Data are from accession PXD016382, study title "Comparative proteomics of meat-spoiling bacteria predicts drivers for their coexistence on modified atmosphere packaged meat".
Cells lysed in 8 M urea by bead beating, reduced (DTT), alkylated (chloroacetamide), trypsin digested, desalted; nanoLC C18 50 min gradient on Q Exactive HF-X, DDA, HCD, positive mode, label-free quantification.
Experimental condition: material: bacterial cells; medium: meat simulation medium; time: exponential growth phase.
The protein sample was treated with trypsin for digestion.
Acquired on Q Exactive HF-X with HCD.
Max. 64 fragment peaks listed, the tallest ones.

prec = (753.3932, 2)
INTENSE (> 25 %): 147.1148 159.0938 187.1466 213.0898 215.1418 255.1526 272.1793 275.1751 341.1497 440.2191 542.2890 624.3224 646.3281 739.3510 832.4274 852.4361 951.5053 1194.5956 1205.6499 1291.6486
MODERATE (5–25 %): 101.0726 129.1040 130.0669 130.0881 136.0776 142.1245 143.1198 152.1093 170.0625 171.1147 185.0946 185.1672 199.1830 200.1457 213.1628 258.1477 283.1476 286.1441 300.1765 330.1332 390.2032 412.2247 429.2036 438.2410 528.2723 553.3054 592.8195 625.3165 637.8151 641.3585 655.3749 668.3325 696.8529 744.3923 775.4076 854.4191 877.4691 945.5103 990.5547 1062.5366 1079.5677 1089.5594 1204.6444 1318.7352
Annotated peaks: y1+ = 147.11; y2+ = 275.18; y3+ = 438.24; y4+ = 624.32; y5+ = 739.35; y6+ = 852.44; y7+ = 951.51; y8+ = 1079.57; y9+ = 1194.60; y10+ = 1291.65; y10++ = 646.33; y11++ = 696.85; b2+ = 215.14; y1-H2O+ = 129.10; y1-NH3+ = 130.09; y2-NH3+ = 258.15; y8-NH3+ = 1062.54; y10-NH3++ = 637.82; a2+ = 187.15; p-H2O++ = 744.39; internal PD-CO = 185.09; internal VL-CO = 185.17; internal PD = 213.09; internal VL = 213.16; internal PDQ = 341.15; internal PDQV = 440.22; internal PDQVL = 553.31; internal PDQVLD = 668.33; immonium Q = 101.07; immonium Y = 136.08; immonium W = 159.09
Peptide call: LTPDQVLDWYQK
Assignment confidence: 99%
Calculated monoisotopic mass: 1504.7562 Da
Error: +10.4 ppm
Backbone bonds with an ion: 11 of 11
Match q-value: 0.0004
Protein's organism: Leuconostoc gasicomitatum
Measured neutral mass: 1504.772 Da
Order not fixed by the main ion series: none
Likely co-fragmented peptide: QMAAFKPDTVILLGGGSALDAGK, charge 3, m/z 754.08; its peaks: y4+ = 390.20; y9+ = 775.41; y10+ = 832.43; y11+ = 945.51; b10+ = 1089.56